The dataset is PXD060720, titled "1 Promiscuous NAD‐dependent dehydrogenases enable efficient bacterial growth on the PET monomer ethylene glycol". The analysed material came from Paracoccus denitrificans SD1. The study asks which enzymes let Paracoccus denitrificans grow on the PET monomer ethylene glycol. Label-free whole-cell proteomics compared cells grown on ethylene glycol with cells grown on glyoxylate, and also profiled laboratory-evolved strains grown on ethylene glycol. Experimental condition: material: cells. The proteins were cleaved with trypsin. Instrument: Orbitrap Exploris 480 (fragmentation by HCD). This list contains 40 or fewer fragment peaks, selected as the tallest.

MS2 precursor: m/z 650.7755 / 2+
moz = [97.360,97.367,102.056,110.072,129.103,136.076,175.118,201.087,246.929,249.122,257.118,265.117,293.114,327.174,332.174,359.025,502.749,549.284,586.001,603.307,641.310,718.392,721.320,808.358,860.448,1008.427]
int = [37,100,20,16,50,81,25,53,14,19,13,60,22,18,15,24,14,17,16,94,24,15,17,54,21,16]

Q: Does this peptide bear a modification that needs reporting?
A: Negative.

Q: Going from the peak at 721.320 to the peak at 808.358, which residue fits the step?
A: With a residue mass of 87.032, serine (S) matches the gap of 87.038.

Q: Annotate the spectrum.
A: 102.056 a1+, 136.076 imm Y, 175.118 y1+, 265.117 a2+, 293.114 b2+, 549.284 y4+, 721.320 y6+, 808.358 y7+, 1008.427 y9+

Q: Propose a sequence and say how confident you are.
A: EYAESGDNPYR (very high, 99%)